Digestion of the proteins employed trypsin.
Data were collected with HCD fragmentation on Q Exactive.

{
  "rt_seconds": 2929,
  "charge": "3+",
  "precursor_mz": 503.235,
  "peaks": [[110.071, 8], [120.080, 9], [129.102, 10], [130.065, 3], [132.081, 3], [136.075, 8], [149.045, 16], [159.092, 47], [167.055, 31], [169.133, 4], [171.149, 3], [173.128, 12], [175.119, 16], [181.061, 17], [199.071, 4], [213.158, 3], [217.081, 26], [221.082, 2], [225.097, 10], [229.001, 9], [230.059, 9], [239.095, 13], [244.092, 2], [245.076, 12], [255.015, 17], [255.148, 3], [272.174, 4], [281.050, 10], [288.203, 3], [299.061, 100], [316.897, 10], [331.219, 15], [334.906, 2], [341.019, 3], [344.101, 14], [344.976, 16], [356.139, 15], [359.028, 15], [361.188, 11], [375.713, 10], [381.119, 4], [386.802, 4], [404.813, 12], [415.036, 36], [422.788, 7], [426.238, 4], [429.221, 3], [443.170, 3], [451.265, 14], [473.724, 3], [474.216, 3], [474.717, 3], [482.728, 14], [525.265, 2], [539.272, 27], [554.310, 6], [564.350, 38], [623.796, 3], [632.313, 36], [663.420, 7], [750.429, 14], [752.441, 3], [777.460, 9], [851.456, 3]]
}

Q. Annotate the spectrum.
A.
175.119	y1 +R
331.219	y2 +R
361.188	y5^2 +QFD
482.728	y7^2 +QD
539.272	y8^2 +L
632.313	y9^2 +W
245.076	b2 +DE
429.221	y3-17
473.724	y7-18^2
474.216	y7-17^2
623.796	y9-17^2
217.081	a2
120.080	F immonium
159.092	W immonium
474.717	y7-17^2+i

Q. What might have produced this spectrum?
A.
- DEWLQDQFDRR (99%)

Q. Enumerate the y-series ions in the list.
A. y1, y2, y5, y7, y8 and y9.